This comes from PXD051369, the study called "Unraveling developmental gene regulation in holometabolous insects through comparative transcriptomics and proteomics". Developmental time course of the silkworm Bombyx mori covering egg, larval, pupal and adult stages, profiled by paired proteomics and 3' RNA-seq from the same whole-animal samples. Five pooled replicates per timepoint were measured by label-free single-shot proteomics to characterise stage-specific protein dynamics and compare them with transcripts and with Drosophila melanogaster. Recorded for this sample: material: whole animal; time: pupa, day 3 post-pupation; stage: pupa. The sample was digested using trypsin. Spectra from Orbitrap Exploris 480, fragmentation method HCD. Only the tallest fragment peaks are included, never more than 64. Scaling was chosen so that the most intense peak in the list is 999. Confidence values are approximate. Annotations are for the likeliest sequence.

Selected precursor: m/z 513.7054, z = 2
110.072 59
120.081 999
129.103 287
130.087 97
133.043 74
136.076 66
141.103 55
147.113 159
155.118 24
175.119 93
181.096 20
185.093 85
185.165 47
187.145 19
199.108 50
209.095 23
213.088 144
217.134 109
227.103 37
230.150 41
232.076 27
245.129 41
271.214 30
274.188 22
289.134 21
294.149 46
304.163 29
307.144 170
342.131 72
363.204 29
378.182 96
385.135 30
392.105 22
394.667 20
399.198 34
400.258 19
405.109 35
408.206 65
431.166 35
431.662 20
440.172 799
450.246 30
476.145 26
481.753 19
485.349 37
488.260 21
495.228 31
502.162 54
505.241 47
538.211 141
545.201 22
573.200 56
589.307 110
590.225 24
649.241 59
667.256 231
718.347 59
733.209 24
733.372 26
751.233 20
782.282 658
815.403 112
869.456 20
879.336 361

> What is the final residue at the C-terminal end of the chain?
Lysine, symbol K.

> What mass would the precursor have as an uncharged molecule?
In daltons, 1025.396, from (m/z − 1.00728) × 2.

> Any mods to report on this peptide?
Yes. To be listed: carbamidomethylation on C5 and carbamidomethylation on C7.

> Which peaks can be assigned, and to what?
120.08 = imm. F; 129.10 = y1-18; 130.09 = y1-17; 133.04 = imm. C(cam); 147.11 = y1; 185.09 = internal PD-28; 213.09 = internal PD; 217.13 = a2; 232.08 = internal C[Carbamidomethyl]A; 245.13 = b2; 289.13 = y2-18; 307.14 = y2; 342.13 = internal PDE; 378.18 = y3; 392.11 = internal C[Carbamidomethyl]AC[Carbamidomethyl]; 405.11 = internal DEC[Carbamidomethyl]; 431.17 = y7-18^2; 431.66 = y7-17^2; 440.17 = y7^2; 476.15 = internal DEC[Carbamidomethyl]A; 502.16 = internal PDEC[Carbamidomethyl]; 538.21 = y4; 573.20 = internal PDEC[Carbamidomethyl]A; 667.26 = y5; 782.28 = y6; 879.34 = y7

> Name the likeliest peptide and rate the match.
1. FPDEC[Carbamidomethyl]AC[Carbamidomethyl]K (prob. 99%)